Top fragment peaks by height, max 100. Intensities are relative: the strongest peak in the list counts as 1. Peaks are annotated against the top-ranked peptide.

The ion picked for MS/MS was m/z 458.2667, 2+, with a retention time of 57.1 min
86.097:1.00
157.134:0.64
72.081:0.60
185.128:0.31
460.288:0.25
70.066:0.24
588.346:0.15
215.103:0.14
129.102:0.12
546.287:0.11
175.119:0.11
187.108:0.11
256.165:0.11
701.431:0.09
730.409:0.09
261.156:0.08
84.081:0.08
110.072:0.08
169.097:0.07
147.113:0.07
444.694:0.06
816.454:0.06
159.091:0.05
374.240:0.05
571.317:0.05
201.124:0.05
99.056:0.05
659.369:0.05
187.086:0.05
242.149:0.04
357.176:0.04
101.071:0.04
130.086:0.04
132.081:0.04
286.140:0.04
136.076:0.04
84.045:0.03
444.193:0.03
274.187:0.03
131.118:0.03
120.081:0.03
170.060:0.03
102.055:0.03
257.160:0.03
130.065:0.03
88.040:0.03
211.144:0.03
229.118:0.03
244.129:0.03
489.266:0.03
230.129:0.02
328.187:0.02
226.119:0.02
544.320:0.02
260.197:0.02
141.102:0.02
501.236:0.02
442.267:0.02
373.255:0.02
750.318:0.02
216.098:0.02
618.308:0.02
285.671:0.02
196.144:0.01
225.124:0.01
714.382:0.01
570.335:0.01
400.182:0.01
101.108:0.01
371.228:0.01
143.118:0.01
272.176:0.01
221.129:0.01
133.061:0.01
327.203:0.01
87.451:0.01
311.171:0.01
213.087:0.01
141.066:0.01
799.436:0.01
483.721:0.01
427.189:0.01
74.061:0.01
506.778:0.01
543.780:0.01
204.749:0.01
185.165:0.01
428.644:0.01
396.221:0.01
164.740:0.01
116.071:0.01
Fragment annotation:
y1	175.119
y2	274.187
y3	373.255
y4	460.288
y5	588.346
y6	701.431
y7	816.454
b2	215.103
b3	328.187
y2-NH3	257.160
y5-H2O	570.335
y5-NH3	571.317
y5-H2O++	285.671
y7-NH3	799.436
a2	187.108
internal DL-CO	201.124
internal QS	216.098
internal DL	229.118
internal LQ	242.149
internal DLQ	357.176
immonium V	72.081
immonium Q-NH3	84.045
immonium L/I	86.097
immonium D	88.040
immonium Q	101.071
Proposed peptide: VDLQSVVR
Match confidence: 0.99
Elemental formula: C39H70N12O13; Precursor error: +0.3 ppm; Explained intensity: 48%; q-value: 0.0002; Order not shown by the fragments: none

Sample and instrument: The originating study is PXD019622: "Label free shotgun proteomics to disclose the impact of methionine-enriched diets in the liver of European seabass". The sample material stems from Dicentrarchus labrax. Experimental condition: material: liver; time: 85 days of feeding. Protease used: trypsin. Analysis was carried out on Q Exactive.